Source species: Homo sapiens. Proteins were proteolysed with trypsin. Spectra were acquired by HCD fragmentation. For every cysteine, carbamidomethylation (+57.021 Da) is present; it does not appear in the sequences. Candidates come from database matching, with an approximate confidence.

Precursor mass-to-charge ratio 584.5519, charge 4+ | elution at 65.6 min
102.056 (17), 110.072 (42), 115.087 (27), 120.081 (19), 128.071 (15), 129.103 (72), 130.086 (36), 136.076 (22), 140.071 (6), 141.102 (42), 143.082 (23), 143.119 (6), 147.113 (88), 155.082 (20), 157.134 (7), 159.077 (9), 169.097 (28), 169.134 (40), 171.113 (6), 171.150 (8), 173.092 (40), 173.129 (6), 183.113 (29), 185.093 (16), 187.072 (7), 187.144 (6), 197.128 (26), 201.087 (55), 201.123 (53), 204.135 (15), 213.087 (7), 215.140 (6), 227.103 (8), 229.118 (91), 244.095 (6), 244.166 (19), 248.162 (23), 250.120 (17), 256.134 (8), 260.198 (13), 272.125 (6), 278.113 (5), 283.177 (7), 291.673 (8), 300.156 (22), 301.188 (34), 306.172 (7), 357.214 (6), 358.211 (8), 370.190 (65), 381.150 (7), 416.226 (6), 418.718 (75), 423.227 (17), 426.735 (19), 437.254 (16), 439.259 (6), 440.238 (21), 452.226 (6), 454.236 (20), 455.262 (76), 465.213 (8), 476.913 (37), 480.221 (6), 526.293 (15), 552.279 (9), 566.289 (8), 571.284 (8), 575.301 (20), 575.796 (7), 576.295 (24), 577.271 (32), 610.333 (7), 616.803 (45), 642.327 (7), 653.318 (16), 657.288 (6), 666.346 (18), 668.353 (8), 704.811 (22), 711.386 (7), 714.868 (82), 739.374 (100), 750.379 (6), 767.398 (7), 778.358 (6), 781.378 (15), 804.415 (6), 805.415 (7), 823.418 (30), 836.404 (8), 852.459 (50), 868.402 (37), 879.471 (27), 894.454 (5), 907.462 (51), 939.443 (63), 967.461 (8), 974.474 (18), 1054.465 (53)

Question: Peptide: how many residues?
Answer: 25 residues.

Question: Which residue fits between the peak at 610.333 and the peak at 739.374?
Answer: A difference of 129.041 is observed; it matches glutamate (E), residue mass 129.043.

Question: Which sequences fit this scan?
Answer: PAGREVEPAPVGGEHPSAAAPGPGK
Conf.: 99%

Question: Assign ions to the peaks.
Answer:
  147.113 y1+
  204.135 y2+
  301.188 y3+
  358.211 y4+
  455.262 y5+
  526.293 y6+
  852.459 y10+
  426.735 y10++
  616.803 y14++
  666.346 y15++
  714.868 y16++
  476.913 y16+++
  750.379 y17++
  169.097 b2+
  256.134 b5++
  610.333 b6+
  739.374 b7+
  370.190 b7++
  418.718 b8++
  907.462 b9+
  454.236 b9++
  129.103 y1-H2O+
  130.086 y1-NH3+
  283.177 y3-H2O+
  141.102 a2+
  879.471 a9+
  115.087 int(AA-CO)
  143.082 int(AA)
  155.082 int(PG)
  159.077 int(SA)
  169.134 int(PV-CO)
  185.093 int(PS)
  187.072 int(GE)
  197.128 int(PV)
  201.123 int(EV-CO)
  227.103 int(EP)
  229.118 int(EV)
  244.095 int(GGE)
  381.150 int(GGEH)
  577.271 int(PVGGEH)
  102.056 immonium E
  110.072 immonium H

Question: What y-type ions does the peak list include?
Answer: y1, y2, y3, y4, y5, y6, y10, y14, y15, y16 and y17.